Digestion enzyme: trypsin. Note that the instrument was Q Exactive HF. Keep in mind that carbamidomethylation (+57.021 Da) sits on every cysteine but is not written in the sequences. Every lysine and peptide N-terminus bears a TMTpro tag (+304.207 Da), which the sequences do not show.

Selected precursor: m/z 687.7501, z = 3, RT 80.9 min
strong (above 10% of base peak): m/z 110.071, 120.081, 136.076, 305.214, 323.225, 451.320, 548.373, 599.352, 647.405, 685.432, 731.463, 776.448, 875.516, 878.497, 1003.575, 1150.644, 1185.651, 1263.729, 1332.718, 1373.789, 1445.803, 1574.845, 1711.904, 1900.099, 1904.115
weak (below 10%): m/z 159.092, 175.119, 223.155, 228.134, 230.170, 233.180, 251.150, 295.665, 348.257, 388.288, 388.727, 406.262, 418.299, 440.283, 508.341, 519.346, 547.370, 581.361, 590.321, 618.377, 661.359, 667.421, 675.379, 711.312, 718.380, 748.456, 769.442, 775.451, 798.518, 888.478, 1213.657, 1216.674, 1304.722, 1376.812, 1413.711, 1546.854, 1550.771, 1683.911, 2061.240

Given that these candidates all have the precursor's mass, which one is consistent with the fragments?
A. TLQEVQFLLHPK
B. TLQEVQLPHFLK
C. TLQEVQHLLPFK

A: TLQEVQFLLHPK.

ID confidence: confident
Peaks accounted for: y1 = 451.320; y2 = 548.373; y3 = 685.432; y4 = 798.518; b1 = 406.262; b2 = 519.346; b3 = 647.405; b4 = 776.448; b5 = 875.516; b6 = 1003.575; b7 = 1150.644; b8 = 1263.729; b9 = 1376.812; y3-H2O = 667.421; a4 = 748.456; parent = 2061.240; internal-LH-CO = 223.155; internal-VQ = 228.134; internal-LH = 251.150; immonium H = 110.071; immonium F = 120.081; tag ion = 305.214